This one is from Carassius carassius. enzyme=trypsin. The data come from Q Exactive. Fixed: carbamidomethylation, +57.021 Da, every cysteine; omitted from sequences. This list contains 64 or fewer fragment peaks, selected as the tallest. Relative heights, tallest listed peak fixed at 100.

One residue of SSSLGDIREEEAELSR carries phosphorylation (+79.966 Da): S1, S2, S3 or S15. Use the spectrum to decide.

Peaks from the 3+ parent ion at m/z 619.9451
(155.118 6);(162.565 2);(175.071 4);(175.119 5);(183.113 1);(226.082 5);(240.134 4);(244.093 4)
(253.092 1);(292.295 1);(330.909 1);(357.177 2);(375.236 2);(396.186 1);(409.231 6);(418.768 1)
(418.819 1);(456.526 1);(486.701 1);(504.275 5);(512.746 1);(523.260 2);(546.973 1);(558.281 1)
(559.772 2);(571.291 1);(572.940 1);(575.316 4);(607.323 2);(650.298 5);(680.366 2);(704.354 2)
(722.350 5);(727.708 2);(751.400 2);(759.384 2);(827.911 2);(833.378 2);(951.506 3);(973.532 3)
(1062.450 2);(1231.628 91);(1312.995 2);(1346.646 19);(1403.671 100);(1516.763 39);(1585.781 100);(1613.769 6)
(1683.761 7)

With the modification at S3, the peptide reads SSS[+79.9663]LGDIREEEAELSR. S3 accounts for b(2) at 175.071 and y(14) at 1683.761, which S2 cannot do. S3 accounts for b(2) at 175.071 and y(14) at 1683.761, which S1 cannot do. The ions y(10) at 1231.628, y(12) at 1403.671 and y(13) at 1516.763 fit S3 and not S15.

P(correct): 85%
Also possible: S[+79.9663]SSLGDIREEEAELSR (prob. 10%); SS[+79.9663]SLGDIREEEAELSR (prob. 5%)
Peak assignments (first sequence): {"175.071": "b(2)", "175.119": "y(1)", "244.093": "b(3)-H3PO4", "357.177": "b(4)-H3PO4", "375.236": "y(3)", "504.275": "y(4)", "558.281": "y(5)-NH3", "559.772": "y(9)²⁺", "575.316": "y(5)", "607.323": "y(10)-H2O²⁺", "704.354": "y(6)", "833.378": "y(14)-H2O²⁺", "1231.628": "y(10)", "1346.646": "y(11)", "1403.671": "y(12)", "1516.763": "y(13)", "1585.781": "y(14)-H3PO4", "1683.761": "y(14)"}